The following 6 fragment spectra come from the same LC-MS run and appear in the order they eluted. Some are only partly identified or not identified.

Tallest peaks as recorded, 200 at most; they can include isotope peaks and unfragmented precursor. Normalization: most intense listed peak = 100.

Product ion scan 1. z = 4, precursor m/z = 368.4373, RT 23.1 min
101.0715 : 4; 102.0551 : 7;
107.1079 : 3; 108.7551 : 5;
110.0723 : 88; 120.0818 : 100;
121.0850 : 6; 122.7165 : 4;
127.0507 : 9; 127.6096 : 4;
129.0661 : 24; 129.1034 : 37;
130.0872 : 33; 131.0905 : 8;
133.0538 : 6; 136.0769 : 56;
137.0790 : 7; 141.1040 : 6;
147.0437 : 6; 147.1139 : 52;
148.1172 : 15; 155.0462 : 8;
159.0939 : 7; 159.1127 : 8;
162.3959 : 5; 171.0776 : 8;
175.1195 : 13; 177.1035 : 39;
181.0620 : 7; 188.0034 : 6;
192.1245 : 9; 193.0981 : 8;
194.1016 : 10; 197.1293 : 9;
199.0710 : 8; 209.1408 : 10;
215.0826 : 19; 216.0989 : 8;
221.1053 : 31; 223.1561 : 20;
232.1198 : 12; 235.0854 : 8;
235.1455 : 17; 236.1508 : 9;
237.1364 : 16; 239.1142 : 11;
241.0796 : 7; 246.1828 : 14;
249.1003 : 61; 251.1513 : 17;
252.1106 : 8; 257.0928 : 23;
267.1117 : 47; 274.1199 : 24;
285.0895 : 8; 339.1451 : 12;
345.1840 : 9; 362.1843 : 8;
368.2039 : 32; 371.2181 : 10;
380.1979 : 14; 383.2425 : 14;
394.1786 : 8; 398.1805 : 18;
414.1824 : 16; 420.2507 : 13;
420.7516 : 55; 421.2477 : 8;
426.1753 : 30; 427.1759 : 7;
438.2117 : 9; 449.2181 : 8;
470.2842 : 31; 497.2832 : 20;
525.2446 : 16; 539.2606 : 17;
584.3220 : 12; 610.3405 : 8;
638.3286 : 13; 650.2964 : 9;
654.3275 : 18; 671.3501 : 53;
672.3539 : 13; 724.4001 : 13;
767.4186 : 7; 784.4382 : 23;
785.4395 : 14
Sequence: TNGFEHISSNHVK with an M+1 precursor (0.99)
Formula: C63H96N20O21; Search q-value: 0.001
Peak annotations: immonium E = 102.0551; immonium H = 110.0723; immonium F = 120.0818; immonium F iso1 = 121.0850; y1-H2O+ = 129.1034; y1-NH3+ = 130.0872; y1-NH3+ iso1 = 131.0905; y1+ = 147.1139; y1+ iso1 = 148.1172; y3++ = 192.1245; b2-NH3+ = 199.0710; b2+ = 216.0989; y2+ = 246.1828; int. SNH = 339.1451; int. EHI-H2O = 362.1843; int. EHI = 380.1979; y3+ = 383.2425; int. FEH = 414.1824; int. SSNH = 426.1753; int. SSNH iso1 = 427.1759; int. SNHV = 438.2117; y4+ = 497.2832; y5+ = 584.3220; y6-NH3+ = 654.3275; y6+ = 671.3501; y6+ iso1 = 672.3539; y7-NH3+ = 767.4186; y7+ = 784.4382; y7+ iso1 = 785.4395

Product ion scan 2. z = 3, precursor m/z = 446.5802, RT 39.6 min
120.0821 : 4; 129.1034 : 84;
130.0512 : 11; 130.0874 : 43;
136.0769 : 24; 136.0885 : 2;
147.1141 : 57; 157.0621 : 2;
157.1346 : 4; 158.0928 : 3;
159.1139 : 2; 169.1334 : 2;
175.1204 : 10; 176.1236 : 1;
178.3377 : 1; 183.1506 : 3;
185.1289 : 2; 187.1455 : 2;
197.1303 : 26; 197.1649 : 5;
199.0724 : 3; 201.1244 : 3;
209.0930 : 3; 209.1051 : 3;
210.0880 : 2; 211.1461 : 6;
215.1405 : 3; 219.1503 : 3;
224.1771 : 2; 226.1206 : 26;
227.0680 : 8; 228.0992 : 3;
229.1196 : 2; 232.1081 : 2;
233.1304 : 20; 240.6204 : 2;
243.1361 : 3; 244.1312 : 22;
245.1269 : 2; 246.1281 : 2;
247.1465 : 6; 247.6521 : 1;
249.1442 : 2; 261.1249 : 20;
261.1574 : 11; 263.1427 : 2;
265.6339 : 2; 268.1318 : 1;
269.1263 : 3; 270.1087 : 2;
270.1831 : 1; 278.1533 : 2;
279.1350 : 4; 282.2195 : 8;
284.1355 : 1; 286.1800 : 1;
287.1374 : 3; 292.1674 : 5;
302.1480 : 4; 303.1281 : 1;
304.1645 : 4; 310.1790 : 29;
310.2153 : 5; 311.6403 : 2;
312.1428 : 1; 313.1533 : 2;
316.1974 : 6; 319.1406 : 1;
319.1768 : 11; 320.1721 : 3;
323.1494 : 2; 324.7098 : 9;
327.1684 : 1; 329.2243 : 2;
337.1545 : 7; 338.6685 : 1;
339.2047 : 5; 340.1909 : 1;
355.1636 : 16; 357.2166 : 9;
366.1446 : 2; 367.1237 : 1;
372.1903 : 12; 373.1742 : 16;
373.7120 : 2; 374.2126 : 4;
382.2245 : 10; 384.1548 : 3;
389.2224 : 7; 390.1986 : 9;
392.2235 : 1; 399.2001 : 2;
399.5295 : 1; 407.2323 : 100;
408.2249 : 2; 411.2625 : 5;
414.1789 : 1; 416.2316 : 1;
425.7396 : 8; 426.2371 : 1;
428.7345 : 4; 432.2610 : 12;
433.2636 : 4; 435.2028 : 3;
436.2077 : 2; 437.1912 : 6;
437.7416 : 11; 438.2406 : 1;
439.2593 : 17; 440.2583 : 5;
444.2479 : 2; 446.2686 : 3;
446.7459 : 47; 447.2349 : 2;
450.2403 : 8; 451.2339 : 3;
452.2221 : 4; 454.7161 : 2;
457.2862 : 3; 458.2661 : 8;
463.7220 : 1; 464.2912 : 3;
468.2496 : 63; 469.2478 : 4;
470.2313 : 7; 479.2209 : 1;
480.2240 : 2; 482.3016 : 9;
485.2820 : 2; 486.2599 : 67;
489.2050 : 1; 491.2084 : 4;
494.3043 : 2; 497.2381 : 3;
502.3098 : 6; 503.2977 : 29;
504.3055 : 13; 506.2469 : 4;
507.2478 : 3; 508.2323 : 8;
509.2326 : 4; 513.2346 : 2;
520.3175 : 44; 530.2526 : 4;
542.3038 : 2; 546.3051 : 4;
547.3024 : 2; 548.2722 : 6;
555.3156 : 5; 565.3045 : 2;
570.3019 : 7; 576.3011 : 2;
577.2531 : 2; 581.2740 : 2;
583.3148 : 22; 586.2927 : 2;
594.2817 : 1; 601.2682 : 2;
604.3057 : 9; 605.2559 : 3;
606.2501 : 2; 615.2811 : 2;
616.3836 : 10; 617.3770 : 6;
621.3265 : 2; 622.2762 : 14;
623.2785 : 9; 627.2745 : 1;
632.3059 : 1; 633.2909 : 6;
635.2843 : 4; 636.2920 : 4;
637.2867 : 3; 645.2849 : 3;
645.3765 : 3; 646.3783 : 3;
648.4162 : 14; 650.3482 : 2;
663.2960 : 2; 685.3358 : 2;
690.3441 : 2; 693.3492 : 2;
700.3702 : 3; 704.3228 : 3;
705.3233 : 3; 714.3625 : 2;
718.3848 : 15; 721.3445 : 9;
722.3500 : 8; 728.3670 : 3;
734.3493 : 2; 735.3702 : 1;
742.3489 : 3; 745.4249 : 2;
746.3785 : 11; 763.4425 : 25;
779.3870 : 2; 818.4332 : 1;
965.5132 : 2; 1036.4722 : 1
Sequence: AHNNANVLALGSR with an M+1 precursor (0.95)
Formula: C55H93N21O18; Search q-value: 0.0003
Peak annotations: y1-NH3+ = 158.0928; y1+ = 175.1204; y1+ iso1 = 176.1236; b2+ = 209.1051; y2-NH3+ = 245.1269; y3-NH3+ = 302.1480; b6-NH3++ = 303.1281; b6++ = 311.6403; b6++ iso1 = 312.1428; y3+ = 319.1768; b3+ = 323.1494; y4+ = 432.2610; y4+ iso1 = 433.2636; b4+ = 437.1912; b5-NH3+ = 491.2084; y5+ = 503.2977; y5+ iso1 = 504.3055; b5+ = 508.2323; b5+ iso1 = 509.2326; a6+ = 594.2817; y6+ = 616.3836; b6+ = 622.2762; b6+ iso1 = 623.2785; a7+ = 693.3492; b7-NH3+ = 704.3228; b7-NH3+ iso1 = 705.3233; b7+ = 721.3445; b7+ iso1 = 722.3500

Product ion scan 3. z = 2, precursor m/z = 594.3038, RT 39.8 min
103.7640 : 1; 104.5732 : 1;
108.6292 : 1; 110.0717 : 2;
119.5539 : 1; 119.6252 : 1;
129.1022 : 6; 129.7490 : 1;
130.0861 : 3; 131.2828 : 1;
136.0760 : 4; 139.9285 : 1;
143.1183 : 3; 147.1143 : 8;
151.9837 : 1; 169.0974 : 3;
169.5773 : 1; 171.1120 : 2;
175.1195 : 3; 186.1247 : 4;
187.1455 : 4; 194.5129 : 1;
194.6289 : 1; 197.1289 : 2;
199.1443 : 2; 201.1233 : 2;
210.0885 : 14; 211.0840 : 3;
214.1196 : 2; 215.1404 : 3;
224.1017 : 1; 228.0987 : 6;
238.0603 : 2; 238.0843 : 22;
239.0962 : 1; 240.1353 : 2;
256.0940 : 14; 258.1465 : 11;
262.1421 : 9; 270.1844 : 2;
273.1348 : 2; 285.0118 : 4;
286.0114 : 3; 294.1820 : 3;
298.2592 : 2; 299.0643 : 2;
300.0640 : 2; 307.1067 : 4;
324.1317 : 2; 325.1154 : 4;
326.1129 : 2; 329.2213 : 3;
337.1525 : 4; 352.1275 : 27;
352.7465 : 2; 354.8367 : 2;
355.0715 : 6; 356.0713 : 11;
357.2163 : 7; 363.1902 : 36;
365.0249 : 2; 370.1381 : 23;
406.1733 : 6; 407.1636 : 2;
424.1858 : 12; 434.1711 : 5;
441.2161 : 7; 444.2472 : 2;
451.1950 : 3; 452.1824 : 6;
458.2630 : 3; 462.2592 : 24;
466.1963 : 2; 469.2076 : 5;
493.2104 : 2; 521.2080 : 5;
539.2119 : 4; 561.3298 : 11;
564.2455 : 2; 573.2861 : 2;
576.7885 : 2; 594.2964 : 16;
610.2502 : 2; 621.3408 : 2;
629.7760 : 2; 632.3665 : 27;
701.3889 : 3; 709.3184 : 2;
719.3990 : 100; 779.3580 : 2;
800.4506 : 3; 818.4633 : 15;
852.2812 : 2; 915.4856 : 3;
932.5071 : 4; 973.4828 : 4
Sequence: D[Dehydrated]GTNVSAVVTDK (0.70); DGT[Dehydrated]NVSAVVTDK (0.15)
Peak annotations (first sequence): y1-H2O+ = 129.1022; y1-NH3+ = 130.0861; y1+ = 147.1143; int. NV-CO = 186.1247; int. VV = 199.1443; int. VT = 201.1233; int. NV = 214.1196; a3+ = 228.0987; b3-H2O+ = 238.0843; int. VSA-H2O = 240.1353; b3+ = 256.0940; int. VSA = 258.1465; y2+ = 262.1421; int. AVV = 270.1844; b4-H2O+ = 352.1275; int. VSAV = 357.2163; y3+ = 363.1902; b4+ = 370.1381; a5+ = 441.2161; y4-H2O+ = 444.2472; b5-H2O+ = 451.1950; b5-NH3+ = 452.1824; y4+ = 462.2592; b5+ = 469.2076; b6-NH3+ = 539.2119; y5+ = 561.3298; b7-NH3+ = 610.2502; y6+ = 632.3665; y7-H2O+ = 701.3889; b8-NH3+ = 709.3184; y7+ = 719.3990; y8-H2O+ = 800.4506; y8+ = 818.4633; y9-NH3+ = 915.4856; y9+ = 932.5071

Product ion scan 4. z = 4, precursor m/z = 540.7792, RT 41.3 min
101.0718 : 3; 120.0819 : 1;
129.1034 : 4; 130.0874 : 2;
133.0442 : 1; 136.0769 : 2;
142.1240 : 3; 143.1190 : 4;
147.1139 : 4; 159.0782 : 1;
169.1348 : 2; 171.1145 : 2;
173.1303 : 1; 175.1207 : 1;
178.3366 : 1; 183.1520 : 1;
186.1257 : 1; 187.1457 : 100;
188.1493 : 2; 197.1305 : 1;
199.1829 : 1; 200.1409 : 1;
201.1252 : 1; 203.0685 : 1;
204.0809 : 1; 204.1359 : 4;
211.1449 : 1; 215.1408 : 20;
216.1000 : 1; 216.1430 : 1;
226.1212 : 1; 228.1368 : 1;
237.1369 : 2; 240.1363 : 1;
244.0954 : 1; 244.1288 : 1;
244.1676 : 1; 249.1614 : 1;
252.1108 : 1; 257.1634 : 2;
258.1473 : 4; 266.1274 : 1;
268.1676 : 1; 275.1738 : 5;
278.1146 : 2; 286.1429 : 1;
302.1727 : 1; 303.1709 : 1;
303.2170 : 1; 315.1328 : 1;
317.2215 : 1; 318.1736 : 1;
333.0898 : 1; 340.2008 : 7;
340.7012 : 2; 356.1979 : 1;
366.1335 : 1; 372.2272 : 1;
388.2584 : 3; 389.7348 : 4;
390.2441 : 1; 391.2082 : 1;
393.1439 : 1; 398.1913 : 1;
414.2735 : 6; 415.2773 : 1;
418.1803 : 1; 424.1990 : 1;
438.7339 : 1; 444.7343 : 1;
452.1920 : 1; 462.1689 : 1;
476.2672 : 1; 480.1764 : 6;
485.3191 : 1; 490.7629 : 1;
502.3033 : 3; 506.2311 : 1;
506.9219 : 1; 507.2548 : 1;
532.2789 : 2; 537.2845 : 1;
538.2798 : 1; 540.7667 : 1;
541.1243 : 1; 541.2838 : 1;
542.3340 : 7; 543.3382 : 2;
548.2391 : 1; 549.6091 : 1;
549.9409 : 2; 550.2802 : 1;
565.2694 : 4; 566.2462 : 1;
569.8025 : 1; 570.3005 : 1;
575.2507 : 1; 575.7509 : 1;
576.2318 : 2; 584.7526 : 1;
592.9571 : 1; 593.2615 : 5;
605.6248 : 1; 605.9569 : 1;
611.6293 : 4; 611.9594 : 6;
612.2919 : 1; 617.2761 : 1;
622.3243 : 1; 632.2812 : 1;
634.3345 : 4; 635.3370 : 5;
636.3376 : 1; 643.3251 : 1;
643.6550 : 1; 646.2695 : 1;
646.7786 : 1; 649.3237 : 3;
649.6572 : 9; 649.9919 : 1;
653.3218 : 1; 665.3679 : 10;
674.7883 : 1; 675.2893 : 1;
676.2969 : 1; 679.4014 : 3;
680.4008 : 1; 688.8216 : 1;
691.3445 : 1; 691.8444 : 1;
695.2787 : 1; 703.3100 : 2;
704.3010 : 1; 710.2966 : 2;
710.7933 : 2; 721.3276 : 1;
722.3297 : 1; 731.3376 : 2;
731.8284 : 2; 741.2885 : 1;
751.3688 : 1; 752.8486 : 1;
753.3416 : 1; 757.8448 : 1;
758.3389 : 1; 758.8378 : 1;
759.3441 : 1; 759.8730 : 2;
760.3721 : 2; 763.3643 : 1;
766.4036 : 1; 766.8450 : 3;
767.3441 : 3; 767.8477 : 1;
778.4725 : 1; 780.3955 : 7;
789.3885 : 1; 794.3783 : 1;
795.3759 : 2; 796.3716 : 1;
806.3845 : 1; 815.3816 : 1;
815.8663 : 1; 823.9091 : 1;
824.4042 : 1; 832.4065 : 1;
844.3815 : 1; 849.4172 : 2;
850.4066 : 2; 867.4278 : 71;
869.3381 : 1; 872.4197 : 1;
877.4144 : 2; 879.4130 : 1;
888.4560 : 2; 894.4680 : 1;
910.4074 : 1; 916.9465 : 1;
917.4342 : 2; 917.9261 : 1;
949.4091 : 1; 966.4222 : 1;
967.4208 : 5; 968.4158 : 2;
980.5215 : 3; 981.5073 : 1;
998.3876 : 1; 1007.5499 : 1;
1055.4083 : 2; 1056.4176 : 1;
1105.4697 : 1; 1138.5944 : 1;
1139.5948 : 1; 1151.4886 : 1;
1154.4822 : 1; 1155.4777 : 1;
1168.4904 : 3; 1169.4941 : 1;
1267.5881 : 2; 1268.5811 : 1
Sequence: TIIGEGAHN[Deamidated]QGTSDVHGAPLGK (0.50); TIIGEGAHNQ[Deamidated]GTSDVHGAPLGK (0.40); other (0.10)
Peak annotations (first sequence): immonium Q = 101.0718; y1-H2O+ = 129.1034; y1-NH3+ = 130.0874; int. IG-CO = 143.1190; y1+ = 147.1139; int. GT = 159.0782; int. IG = 171.1145; int. PL-CO = 183.1520; y2-H2O+ = 186.1257; a2+ = 187.1457; a2+ iso1 = 188.1493; b2-H2O+ = 197.1305; int. SD = 203.0685; y2+ = 204.1359; int. PL = 211.1449; b2+ = 215.1408; int. N[Deamidated]Q-CO = 216.1000; b2+ iso1 = 216.1430; int. GAP = 226.1212; int. VH = 237.1369; int. N[Deamidated]Q = 244.0954; int. GAH = 266.1274; int. PLG = 268.1676; int. GEGA = 315.1328; y3+ = 317.2215; y7++ = 340.2008; y7++ iso1 = 340.7012; y8++ = 389.7348; y4+ = 414.2735; y4+ iso1 = 415.2773; y9-NH3++ = 438.7339; int. AHN[Deamidated]Q = 452.1920; y5+ = 485.3191; y10++ = 490.7629; y15+++ = 506.9219; y15+++ iso1 = 507.2548; y11-H2O++ = 532.2789; y17+++ = 549.6091; y12++ = 569.8025; y12++ iso1 = 570.3005; y19+++ = 611.6293; y19+++ iso1 = 611.9594; y19+++ iso2 = 612.2919; y20+++ = 649.3237; y7+ = 679.4014; y7+ iso1 = 680.4008; y14++ = 691.3445; y14++ iso1 = 691.8444; y15-NH3++ = 751.3688; y15++ = 759.8730; y15++ iso1 = 760.3721; y8+ = 778.4725; y17-NH3++ = 815.3816; y17++ = 823.9091; y17++ iso1 = 824.4042; b9-NH3+ = 877.4144; y18-H2O++ = 879.4130; y19++ = 916.9465; y10+ = 980.5215; y12+ = 1138.5944; y12+ iso1 = 1139.5948; b13+ = 1267.5881; b13+ iso1 = 1268.5811

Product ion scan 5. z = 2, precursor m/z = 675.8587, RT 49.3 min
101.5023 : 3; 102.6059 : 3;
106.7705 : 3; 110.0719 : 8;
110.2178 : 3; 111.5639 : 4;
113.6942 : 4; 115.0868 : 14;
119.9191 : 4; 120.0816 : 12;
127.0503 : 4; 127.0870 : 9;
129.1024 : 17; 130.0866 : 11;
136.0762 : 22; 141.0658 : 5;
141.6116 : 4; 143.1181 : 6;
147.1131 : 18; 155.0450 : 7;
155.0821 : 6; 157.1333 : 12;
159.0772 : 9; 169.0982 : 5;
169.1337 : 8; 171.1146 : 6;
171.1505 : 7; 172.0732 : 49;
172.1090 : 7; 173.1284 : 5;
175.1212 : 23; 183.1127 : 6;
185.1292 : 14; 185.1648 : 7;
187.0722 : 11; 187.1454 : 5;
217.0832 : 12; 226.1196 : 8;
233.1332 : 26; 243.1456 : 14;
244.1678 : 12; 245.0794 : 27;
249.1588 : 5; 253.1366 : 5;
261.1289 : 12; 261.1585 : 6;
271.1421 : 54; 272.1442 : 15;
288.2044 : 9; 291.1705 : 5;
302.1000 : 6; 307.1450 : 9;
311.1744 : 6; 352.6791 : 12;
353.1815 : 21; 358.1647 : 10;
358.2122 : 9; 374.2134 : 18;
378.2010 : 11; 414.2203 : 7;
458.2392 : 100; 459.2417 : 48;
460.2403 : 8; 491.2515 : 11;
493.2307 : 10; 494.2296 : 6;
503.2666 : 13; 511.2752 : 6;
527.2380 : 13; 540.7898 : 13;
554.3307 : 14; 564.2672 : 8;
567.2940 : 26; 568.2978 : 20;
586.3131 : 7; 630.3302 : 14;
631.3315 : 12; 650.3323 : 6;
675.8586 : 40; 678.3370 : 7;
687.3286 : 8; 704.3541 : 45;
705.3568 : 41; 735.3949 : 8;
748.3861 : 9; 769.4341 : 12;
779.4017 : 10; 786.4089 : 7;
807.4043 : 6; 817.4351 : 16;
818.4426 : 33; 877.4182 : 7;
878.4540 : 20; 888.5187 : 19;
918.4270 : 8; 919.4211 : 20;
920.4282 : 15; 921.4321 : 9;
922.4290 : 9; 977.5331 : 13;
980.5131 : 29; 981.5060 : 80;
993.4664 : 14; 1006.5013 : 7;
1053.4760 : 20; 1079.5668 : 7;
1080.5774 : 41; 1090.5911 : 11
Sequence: GNVVYLHGFTSR with an M+1 precursor (0.99)
Formula: C61H92N18O17; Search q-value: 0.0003
Peak annotations: immonium H = 110.0719; immonium F = 120.0816; immonium Y = 136.0762; b2-NH3+ = 155.0450; b2+ = 172.0732; y1+ = 175.1212; a3+ = 243.1456; b3-H2O+ = 253.1366; b3+ = 271.1421; b3+ iso1 = 272.1442; y6++ = 352.6791; b4-NH3+ = 353.1815; int. YLH = 414.2203; y5+ = 567.2940; y5+ iso1 = 568.2978; y6-NH3+ = 687.3286; y6+ = 704.3541; y6+ iso1 = 705.3568; y7+ = 817.4351; y7+ iso1 = 818.4426; y8+ = 980.5131; y9+ = 1079.5668; y9+ iso1 = 1080.5774

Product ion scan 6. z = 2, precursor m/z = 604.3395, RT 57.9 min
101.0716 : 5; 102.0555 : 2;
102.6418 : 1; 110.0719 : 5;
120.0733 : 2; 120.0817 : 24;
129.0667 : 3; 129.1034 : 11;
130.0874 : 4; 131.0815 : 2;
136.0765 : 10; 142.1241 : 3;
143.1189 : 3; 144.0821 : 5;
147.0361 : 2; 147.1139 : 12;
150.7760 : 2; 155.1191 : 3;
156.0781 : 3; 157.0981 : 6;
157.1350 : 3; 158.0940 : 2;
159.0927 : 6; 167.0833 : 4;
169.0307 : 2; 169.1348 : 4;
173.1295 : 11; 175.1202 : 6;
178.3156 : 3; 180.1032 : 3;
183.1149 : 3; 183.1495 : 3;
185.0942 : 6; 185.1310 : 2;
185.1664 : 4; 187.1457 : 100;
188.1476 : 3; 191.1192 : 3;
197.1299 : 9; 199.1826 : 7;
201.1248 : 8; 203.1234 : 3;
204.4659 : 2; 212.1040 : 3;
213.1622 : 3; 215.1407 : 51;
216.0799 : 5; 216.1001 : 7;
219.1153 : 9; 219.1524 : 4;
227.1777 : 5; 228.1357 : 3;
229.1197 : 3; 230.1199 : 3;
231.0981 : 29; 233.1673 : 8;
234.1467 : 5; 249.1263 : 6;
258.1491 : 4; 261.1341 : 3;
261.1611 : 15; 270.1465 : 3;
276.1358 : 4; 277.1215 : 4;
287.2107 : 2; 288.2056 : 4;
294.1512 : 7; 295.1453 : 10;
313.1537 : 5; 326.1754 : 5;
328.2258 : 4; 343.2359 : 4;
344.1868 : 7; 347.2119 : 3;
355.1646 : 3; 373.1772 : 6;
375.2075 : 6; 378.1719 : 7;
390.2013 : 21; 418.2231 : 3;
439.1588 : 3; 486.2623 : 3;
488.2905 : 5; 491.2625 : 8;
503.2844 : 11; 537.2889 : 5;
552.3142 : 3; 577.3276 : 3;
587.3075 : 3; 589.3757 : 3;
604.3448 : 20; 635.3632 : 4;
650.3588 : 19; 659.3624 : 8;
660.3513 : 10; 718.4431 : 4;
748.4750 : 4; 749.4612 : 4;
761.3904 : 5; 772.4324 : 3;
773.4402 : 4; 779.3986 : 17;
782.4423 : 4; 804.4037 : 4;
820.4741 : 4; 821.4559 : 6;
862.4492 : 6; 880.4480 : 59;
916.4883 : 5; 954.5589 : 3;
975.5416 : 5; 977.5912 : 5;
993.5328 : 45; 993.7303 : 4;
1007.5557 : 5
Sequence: TLITEFLNQ[Deamidated]K (0.95)
Formula: C55H90N12O18; Mass error: +12.3 ppm
Peak annotations: immonium E = 102.0555; immonium F = 120.0817; y1-H2O+ = 129.1034; y1-NH3+ = 130.0874; y1+ = 147.1139; a2+ = 187.1457; a2+ iso1 = 188.1476; b2-H2O+ = 197.1299; int. LI-CO = 199.1826; b2+ = 215.1407; int. LI = 227.1777; int. LN = 228.1357; int. TE = 231.0981; int. FL-CO = 233.1673; int. EF-CO = 249.1263; y2-H2O+ = 258.1491; int. FL = 261.1611; int. EF = 277.1215; int. ITE-H2O = 326.1754; b3+ = 328.2258; int. ITE = 344.1868; y3-NH3+ = 373.1772; int. FLN = 375.2075; int. TEF = 378.1719; y3+ = 390.2013; y4-NH3+ = 486.2623; y4+ = 503.2844; y5+ = 650.3588; y6-H2O+ = 761.3904; y6+ = 779.3986; y7+ = 880.4480; y8+ = 993.5328

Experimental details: The proteins underwent trypsin digestion. Run on Orbitrap Fusion Lumos, fragmented with HCD.